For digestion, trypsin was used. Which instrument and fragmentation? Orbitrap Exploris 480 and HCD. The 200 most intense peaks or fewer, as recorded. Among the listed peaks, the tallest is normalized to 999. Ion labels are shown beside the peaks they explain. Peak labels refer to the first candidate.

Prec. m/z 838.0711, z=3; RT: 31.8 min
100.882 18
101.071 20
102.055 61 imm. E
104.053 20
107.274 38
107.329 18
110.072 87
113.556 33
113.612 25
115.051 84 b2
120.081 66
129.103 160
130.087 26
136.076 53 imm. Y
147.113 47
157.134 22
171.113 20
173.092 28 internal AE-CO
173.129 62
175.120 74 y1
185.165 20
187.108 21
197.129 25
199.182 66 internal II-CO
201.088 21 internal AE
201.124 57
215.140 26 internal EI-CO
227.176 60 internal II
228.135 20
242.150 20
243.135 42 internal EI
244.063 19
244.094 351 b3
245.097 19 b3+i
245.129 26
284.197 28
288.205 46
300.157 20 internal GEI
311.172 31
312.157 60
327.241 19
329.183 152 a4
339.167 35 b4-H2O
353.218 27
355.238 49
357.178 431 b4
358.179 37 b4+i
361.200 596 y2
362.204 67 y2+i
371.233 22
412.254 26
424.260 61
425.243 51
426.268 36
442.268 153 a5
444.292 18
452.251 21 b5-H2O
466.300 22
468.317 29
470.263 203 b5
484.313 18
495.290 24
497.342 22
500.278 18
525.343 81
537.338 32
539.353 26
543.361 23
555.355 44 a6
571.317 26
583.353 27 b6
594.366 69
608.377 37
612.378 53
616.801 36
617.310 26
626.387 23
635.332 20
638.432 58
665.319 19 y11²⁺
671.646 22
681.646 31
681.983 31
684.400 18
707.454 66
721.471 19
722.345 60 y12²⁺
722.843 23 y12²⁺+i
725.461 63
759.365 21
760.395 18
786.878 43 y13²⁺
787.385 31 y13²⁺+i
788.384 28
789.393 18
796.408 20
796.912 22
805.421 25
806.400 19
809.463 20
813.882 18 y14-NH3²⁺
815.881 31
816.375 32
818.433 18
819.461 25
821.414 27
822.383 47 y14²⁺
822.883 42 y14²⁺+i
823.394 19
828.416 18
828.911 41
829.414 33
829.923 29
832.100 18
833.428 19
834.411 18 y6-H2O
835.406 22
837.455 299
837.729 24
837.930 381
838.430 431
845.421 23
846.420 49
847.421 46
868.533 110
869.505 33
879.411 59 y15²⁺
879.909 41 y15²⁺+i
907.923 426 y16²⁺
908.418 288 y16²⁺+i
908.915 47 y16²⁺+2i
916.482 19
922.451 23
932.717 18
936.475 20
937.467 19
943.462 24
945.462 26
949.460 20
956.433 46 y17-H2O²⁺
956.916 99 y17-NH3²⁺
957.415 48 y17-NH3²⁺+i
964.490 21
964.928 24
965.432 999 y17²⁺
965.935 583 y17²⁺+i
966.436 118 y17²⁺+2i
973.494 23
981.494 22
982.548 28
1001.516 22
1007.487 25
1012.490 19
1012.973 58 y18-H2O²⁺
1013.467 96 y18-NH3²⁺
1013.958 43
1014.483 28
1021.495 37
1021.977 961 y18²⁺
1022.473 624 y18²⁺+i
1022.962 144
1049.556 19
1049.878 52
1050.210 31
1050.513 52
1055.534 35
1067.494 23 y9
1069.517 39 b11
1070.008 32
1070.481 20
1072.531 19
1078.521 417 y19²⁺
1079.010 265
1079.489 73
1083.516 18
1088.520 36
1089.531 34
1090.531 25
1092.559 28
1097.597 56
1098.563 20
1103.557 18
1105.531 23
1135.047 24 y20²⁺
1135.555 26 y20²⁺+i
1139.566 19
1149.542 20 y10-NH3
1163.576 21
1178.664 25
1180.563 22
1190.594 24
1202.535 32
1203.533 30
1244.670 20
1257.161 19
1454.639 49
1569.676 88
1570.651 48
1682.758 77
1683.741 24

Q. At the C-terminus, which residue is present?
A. Residue: arginine (R).

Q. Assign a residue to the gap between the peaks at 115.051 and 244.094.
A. The peaks are 129.043 apart, matching glutamate (E) with residue mass 129.043.

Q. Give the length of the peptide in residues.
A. Its length is 23 residues.

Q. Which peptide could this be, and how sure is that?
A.
* GGEIIIN(+0.98)GNAENYVGSAYRGDWR - firm, 99%

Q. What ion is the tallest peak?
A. It is y17²⁺ at m/z 965.432: the last 17 residues (NGNAENYVGSAYRGDWR), charge 2+.

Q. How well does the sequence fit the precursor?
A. Against the calculated m/z of 838.0666, the error is +5.4 ppm.